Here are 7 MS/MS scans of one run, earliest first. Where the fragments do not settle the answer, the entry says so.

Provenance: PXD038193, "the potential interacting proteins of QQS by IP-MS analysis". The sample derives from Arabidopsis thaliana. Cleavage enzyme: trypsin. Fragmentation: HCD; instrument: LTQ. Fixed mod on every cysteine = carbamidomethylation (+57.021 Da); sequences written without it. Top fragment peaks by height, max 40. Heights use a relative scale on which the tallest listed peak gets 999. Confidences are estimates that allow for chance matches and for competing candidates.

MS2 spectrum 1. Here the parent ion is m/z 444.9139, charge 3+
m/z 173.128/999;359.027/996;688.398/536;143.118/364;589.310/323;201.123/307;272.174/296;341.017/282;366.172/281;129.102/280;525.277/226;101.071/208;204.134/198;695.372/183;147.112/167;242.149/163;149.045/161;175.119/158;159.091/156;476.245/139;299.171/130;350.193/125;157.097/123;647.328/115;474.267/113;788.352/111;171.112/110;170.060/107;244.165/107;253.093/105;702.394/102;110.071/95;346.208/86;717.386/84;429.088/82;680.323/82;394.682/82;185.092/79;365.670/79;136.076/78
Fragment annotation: y1 +K 147.112, y5 525.277, b2 +SP 185.092, b7 695.372, y1-H2O 129.102, a2 157.097, imm. H 110.071
Leading candidate: SPAKPDVLPSGHK
Certainty: 90%
Alternative assignments: nothing close
Backbone bonds with an ion: 4 of 12
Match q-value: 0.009

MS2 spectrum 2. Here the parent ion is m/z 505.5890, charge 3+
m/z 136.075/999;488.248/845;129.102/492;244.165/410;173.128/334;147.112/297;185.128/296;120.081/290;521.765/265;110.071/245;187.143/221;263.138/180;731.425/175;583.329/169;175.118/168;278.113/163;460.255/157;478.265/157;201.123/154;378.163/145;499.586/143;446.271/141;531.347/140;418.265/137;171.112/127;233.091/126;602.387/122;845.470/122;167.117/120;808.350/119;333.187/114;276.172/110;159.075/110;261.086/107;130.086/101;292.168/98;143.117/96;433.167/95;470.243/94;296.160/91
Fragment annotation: y1 +R 175.118, y3 +SA 333.187, y4 +L 446.271, y5 +H 583.329, y5²⁺ 292.168, y10²⁺ 521.765, p-H2O³⁺ 499.586, imm. H 110.071
Leading candidate: QGTSVGSSEVHLSAR
Certainty: 90%
Alternative assignments: nothing close
Backbone bonds with an ion: 5 of 14
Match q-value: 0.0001

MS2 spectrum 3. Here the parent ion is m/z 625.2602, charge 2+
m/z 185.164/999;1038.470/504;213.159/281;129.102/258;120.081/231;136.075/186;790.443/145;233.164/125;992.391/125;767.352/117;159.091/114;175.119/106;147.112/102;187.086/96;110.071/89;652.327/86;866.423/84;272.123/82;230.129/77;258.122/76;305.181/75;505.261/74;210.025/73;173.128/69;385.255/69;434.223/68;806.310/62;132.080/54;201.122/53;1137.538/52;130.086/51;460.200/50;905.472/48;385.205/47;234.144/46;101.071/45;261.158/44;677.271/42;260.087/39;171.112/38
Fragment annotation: y1 +R 175.119, y5 677.271, y6 +E 806.310, y7 +W 992.391, b2 +AW 258.122, a2 230.129, imm. W 159.091
Leading candidate: AWWEEDEER
Certainty: 90%
Alternative assignments: nothing close
Backbone bonds with an ion: 4 of 8
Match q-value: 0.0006
Looks chimeric with: LVGDVDFAEASK (2+, m/z 625.82): y1 147.112, b2 213.159, y2 234.144, y3 305.181, b4 385.205, y4 434.223, y5 505.261, y6 652.327, y7 767.352, y8 866.423, y10 1038.470, y11 1137.538

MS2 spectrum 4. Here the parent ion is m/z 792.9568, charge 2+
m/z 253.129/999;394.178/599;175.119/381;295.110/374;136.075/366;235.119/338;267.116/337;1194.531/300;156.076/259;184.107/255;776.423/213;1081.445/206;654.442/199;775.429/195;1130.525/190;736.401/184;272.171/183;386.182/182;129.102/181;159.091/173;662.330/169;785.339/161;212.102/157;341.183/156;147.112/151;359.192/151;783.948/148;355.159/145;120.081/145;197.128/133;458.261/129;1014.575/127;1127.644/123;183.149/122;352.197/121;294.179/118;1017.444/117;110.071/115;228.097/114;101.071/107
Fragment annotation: y1 +R 175.119, y2 +P 272.171, y5 +IIR 654.442, y9 1014.575, y10 +I 1127.644, b4 359.192, b5 +V 458.261, b3-H2O 228.097, b4-H2O 341.183, p-H2O²⁺ 783.948
Leading candidate: ASSIVISGTDIIRPR
Certainty: 90%
Alternative assignments: nothing close
Backbone bonds with an ion: 6 of 14
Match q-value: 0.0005

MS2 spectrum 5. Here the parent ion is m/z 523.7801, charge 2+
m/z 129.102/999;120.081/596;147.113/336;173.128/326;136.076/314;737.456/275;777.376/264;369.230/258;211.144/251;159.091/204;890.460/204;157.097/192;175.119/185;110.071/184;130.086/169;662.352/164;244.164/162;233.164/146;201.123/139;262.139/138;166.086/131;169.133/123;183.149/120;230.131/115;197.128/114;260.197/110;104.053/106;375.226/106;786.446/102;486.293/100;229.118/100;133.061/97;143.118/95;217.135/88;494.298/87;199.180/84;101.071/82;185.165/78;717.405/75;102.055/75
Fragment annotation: y1 +K 147.113, y2 +D 262.139, y3 +I 375.226, y5 +TW 662.352, y6 +D 777.376, y7 +I 890.460, b2 +GV 157.097, y1-NH3 130.086, a2 129.102, imm. W 159.091
Leading candidate: GVIDTWIDK
Certainty: 99%
Alternative assignments: nothing close
Backbone bonds with an ion: 6 of 8
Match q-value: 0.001
From protein: Bifunctional TENA-E protein (TENA_E, Q9ASY9)

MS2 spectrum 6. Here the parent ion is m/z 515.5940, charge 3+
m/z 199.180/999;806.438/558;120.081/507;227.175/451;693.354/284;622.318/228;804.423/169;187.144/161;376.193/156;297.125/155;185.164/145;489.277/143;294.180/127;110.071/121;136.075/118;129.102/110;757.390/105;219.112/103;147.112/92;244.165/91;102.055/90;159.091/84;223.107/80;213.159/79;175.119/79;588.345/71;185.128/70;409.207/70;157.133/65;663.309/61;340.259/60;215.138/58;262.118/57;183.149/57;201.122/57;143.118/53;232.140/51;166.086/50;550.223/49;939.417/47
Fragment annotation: y1 +R 175.119, y3 +NS 376.193, y4 +I 489.277, y5 +V 588.345, y10²⁺ 622.318, b5-H2O 550.223, b6-H2O 663.309, b8-H2O 939.417, a1 102.055, imm. H 110.071, imm. F 120.081
Leading candidate: ETAEHLFEVINSR
Certainty: 90%
Alternative assignments: nothing close
Backbone bonds with an ion: 5 of 12
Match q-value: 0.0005
From protein: Glycerol-3-phosphate dehydrogenase [NAD(+)] GPDHC1, cytosolic (GPDHC1, O22216)

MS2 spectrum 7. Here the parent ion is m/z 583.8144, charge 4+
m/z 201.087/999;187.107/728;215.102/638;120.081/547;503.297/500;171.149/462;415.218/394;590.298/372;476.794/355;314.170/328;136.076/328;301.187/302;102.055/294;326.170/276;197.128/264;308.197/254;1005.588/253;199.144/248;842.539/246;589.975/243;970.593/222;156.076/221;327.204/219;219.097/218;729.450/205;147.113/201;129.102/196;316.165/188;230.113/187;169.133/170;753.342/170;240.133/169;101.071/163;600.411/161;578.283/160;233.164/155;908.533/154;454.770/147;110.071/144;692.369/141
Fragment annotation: y1 +K 147.113, y3 +PG 301.187, y16³⁺ 589.975, y19³⁺ +PPL 692.369, y1-H2O 129.102, y2-NH3 187.107, b3-H2O 240.133, imm. E 102.055, imm. H 110.071, imm. Y 136.076
Leading candidate: ASVPPLPPGSLYMEEVHVKPGK
Certainty: 60%
Alternative assignments: nothing close